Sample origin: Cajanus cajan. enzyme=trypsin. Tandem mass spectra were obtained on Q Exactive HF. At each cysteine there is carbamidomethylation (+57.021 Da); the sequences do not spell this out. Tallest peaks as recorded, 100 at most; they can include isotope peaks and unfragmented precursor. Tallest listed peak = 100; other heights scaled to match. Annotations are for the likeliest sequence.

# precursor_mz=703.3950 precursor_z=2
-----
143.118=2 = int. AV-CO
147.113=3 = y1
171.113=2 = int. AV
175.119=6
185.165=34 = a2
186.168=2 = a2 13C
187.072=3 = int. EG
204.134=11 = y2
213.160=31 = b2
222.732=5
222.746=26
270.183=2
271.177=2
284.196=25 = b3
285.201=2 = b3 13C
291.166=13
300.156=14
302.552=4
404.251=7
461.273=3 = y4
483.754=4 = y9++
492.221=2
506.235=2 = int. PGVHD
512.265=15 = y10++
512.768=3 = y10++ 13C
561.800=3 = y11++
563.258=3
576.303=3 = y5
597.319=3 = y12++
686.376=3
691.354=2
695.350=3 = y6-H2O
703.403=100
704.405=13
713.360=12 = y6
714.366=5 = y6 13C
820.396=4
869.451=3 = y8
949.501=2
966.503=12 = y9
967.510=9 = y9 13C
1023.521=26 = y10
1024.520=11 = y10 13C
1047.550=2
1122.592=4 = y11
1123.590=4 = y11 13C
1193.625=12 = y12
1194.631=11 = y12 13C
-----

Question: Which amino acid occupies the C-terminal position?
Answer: K, that is, lysine.

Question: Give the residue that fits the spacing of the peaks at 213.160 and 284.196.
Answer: A residue mass of 71.037, that of alanine (A), matches the observed gap of 71.036.

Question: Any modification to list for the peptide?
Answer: No, none.

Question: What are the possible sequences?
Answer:
  VIAVGPGVHDKEGK | confident

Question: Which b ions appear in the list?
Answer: b2 and b3.

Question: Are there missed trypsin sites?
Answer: The number of missed sites is 1: after K11.

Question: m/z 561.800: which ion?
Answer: m/z 561.800 is y11++: the last 11 residues (VGPGVHDKEGK), charge 2+.

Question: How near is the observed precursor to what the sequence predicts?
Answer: Since the calculated m/z is 703.3935, the error works out to +2.1 ppm.